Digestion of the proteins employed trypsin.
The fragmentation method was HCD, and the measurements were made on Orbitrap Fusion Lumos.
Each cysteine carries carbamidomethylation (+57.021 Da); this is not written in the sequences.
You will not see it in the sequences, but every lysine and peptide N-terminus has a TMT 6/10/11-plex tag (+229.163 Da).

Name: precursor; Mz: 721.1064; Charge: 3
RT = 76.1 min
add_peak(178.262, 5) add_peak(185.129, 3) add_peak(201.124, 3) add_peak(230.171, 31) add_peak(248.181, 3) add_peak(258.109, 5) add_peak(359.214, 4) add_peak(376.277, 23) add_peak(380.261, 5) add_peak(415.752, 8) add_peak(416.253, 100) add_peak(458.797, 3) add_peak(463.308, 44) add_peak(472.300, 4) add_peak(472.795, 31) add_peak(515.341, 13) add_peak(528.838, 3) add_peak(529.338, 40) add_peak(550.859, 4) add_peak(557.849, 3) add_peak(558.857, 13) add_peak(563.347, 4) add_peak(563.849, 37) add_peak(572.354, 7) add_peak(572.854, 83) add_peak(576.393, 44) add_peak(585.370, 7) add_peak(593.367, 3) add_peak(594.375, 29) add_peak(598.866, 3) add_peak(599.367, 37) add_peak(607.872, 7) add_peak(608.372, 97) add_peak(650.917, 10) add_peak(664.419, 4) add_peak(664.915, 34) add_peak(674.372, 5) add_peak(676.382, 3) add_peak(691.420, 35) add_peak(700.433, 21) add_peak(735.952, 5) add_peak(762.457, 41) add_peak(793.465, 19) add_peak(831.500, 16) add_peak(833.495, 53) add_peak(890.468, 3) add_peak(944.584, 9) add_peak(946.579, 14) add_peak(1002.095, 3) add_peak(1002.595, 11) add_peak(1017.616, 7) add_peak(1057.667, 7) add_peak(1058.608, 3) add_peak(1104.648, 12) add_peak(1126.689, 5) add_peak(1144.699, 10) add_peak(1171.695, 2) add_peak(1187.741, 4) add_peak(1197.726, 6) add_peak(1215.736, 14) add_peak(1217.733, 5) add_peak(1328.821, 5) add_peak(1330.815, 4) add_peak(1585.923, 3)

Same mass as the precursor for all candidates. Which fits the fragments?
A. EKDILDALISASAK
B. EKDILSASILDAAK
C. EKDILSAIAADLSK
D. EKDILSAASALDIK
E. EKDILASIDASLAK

C - EKDILSAIAADLSK. Matched b and y fragment ions: 11 for A, 17 for B, 28 for C, 17 for D and 17 for E.

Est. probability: 0.99
Peak identities: y1 (376.28), y2 (463.31), y3 (576.39), y4 (691.42), y5 (762.46), y6 (833.50), y7 (946.58), y8 (1017.62), y9 (1104.65), y10 (1217.73), y11 (1330.82), b1 (359.21), b3 (831.50), b3++ (416.25), b4 (944.58), b4++ (472.80), b5 (1057.67), b5++ (529.34), b6 (1144.70), b6++ (572.85), b7 (1215.74), b7++ (608.37), b8 (1328.82), b8++ (664.92), b9++ (700.43), b10++ (735.95), b11 (1585.92), b11++ (793.47), b6-H2O (1126.69), b6-H2O++ (563.85), b7-H2O (1197.73), b7-H2O++ (599.37), a7 (1187.74), int(AI) (185.13), int(LS) (201.12), int(AAD) (258.11), cleaved tag (230.17)